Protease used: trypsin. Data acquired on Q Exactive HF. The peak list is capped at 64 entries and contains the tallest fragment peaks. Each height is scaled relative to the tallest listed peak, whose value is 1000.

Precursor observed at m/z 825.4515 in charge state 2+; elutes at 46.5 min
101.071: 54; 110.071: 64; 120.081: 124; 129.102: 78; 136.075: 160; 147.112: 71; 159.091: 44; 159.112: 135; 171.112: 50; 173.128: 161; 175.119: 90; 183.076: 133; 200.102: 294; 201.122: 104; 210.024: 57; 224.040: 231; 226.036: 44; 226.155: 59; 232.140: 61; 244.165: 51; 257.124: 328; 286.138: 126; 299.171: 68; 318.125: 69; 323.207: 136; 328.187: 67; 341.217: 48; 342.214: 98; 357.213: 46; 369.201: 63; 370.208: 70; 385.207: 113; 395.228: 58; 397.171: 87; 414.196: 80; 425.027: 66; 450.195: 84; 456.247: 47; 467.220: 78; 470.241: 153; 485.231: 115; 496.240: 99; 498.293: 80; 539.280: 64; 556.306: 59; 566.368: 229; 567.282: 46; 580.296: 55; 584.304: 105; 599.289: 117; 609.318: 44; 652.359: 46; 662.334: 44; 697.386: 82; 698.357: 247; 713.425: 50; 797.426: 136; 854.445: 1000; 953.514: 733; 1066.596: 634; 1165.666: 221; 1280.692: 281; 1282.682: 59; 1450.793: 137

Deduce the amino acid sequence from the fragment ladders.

Given a precursor m/z of 825.4515 and a charge of 2+, the neutral mass equals 1648.888 Da.

The y series goes from the C-terminus, and its starting value is water plus a proton (19.018):
y1 175.119: +156.101 = R
y2 232.140: +57.021 = G
y3 369.201: +137.061 = H
y4 470.241: +101.040 = T
y5 599.289: +129.048 = E
y6 698.357: +99.068 = V
y7 797.426: +99.069 = V
y8 854.445: +57.019 = G
y9 953.514: +99.069 = V
y10 1066.596: +113.082 = L/I
y11 1165.666: +99.070 = V
y12 1280.692: +115.026 = D
y14 1450.793: +170.101 = perhaps A + V, or G + L/I (order unknown)
Spacing between the final y ion and MH+: 199.10 = perhaps A + Q (order unknown)

b series | from N-terminus | start H+ (1.007):
b2 200.102: +199.095 = perhaps A + Q (order unknown)
b3 257.124: +57.022 = G
b4 370.208: +113.084 = L/I
b5 485.231: +115.023 = D
b6 584.304: +99.073 = V
b7 697.386: +113.082 = L/I

Partial sequence: [gap 199.095]GLDVLVGVVETHGR. L = Leu or Ile.

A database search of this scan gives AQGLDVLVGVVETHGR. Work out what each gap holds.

- AQ: calculated 199.096, observed 199.095
Whole peptide: calculated 1648.890 Da, measured 1648.888.

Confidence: 0.99
Peaks accounted for:
| m/z | ion |
|---|---|
| 175.12 | y1+ |
| 232.14 | y2+ |
| 369.20 | y3+ |
| 470.24 | y4+ |
| 599.29 | y5+ |
| 698.36 | y6+ |
| 797.43 | y7+ |
| 854.45 | y8+ |
| 953.51 | y9+ |
| 1066.60 | y10+ |
| 1165.67 | y11+ |
| 1280.69 | y12+ |
| 1450.79 | y14+ |
| 200.10 | b2+ |
| 257.12 | b3+ |
| 370.21 | b4+ |
| 485.23 | b5+ |
| 584.30 | b6+ |
| 697.39 | b7+ |
| 183.08 | b2-NH3+ |
| 467.22 | b5-H2O+ |
| 342.21 | a4+ |
| 556.31 | a6+ |
| 171.11 | int(GL) |
| 286.14 | int(GLD) |
| 299.17 | int(QGL) |
| 328.19 | int(LDV) |
| 385.21 | int(GLDV) |
| 414.20 | int(QGLD) |
| 101.07 | immonium Q |
| 110.07 | immonium H |